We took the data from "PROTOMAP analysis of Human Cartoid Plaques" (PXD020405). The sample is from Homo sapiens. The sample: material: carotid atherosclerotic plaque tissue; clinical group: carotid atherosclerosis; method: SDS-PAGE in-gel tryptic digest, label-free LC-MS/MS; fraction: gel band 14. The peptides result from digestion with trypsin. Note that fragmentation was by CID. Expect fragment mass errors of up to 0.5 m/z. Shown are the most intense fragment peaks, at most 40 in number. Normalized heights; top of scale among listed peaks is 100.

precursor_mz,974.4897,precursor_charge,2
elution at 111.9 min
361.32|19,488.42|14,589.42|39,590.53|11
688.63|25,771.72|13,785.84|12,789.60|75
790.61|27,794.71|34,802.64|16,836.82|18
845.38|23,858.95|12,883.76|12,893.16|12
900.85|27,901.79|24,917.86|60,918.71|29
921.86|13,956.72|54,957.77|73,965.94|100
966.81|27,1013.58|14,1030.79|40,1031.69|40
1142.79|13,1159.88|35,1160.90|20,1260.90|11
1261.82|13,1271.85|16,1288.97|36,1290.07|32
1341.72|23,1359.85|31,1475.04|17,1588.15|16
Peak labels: y4 (488.42), y5 (589.42), y6 (688.63), y8 (917.86), y9 (1030.79), y10 (1159.88), y11 (1288.97), y12 (1475.04), y13 (1588.15), y13(2+) (794.71), b3 (361.32), b8 (1031.69), b10 (1260.90), b11 (1359.85), b14(2+) (845.38), y11-17 (1271.85), y13-18(2+) (785.84), b8-18 (1013.58), b11-18 (1341.72), y7-18 or b6-18 (771.72), y7 or b6 (789.60), b9-17 or y10-17 (1142.79), parent-18(2+) (965.94), y5 M+1 (590.53), y10 M+1 (1160.90), y11 M+1 (1290.07)
Sequence: C(+57.02)AELE(+57.02)EELKTVTNNLK
Confidence: 80%
Alternatives: C(+57.02)AELEE(+57.02)ELKTVTNNLK (5%)
Protein: Tropomyosin alpha-1 chain (TPM1, P09493)